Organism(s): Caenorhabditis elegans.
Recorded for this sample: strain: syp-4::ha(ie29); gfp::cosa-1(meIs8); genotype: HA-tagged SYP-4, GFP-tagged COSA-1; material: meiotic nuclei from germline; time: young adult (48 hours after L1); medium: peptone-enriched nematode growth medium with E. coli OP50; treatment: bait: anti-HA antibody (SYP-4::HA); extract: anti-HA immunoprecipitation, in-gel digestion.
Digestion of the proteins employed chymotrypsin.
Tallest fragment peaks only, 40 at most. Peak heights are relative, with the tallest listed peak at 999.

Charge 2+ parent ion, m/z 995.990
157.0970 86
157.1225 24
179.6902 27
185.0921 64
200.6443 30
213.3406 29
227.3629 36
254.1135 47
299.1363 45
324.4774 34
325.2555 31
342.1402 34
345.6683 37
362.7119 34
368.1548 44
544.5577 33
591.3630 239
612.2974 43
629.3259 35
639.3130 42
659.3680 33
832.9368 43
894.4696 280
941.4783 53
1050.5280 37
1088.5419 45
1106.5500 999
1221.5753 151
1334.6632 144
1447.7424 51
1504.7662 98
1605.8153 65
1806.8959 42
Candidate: SPSNTGLLDPDTSDGRVIF
Reliability: 0.99
Modified residues: none; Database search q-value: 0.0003; Protein match: Probable glycerol-3-phosphate dehydrogenase, mitochondrial (gpdh-3, P90795); Position in protein: 325-343; Protein's organism: Caenorhabditis elegans
Identified fragments:
591.36 y5
894.47 y8
1106.55 y10
1221.58 y11
1334.66 y12
1447.74 y13
1504.77 y14
1605.82 y15
1806.90 y17
185.09 b2
1088.54 y10-18
254.11 b3-18
368.15 b4-18
639.31 b7-18
157.10 a2
299.14 int PSN